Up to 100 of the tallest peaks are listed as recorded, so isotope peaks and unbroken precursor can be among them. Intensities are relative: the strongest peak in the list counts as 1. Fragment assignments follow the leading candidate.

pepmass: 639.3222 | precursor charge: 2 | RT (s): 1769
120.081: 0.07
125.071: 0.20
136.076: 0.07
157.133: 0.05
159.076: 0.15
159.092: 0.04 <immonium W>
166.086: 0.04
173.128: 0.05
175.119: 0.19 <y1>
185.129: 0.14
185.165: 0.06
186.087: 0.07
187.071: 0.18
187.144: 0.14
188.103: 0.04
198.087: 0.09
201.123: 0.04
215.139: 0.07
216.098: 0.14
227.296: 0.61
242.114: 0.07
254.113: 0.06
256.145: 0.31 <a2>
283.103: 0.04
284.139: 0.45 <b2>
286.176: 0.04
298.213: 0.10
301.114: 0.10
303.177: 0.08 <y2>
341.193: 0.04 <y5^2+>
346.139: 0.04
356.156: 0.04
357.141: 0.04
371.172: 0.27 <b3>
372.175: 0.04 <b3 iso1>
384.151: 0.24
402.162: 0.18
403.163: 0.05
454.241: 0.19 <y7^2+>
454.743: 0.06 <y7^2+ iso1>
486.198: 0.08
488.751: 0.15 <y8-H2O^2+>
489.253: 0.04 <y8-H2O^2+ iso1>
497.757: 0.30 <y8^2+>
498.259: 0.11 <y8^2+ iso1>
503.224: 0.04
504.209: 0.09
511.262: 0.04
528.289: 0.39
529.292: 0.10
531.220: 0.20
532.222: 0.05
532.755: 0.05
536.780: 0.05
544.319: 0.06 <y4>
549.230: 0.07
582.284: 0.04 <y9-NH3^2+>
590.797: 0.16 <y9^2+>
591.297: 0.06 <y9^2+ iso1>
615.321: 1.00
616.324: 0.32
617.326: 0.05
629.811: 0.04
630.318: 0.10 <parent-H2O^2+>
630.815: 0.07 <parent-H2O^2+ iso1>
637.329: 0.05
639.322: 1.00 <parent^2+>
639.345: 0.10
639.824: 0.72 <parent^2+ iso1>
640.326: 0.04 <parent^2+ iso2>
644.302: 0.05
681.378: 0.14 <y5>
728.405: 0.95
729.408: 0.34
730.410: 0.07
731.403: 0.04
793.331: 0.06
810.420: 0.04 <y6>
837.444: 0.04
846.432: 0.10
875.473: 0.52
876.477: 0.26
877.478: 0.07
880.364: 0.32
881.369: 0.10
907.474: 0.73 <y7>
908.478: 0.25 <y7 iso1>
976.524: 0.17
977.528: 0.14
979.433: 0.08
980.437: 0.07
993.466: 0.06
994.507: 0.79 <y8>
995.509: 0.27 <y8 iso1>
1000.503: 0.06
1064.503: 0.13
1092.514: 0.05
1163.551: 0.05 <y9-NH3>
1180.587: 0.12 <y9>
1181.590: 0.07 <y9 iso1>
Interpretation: PWSPEHQLQR
Conf.: 99%
Modified residues: none | Precursor mass error: -1.1 ppm | Bond coverage: 8 of 9 | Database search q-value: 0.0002 | Taxon: Homo sapiens | Specificity: one end was not made by the enzyme | Residues whose order the peaks leave open: Q7-L8

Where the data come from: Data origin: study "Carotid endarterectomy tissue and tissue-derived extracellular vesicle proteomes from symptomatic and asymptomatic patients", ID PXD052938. This one is from Homo sapiens. Digestion enzyme: trypsin. Mass spectrometer: Orbitrap Exploris 480. Fragmentation method: HCD.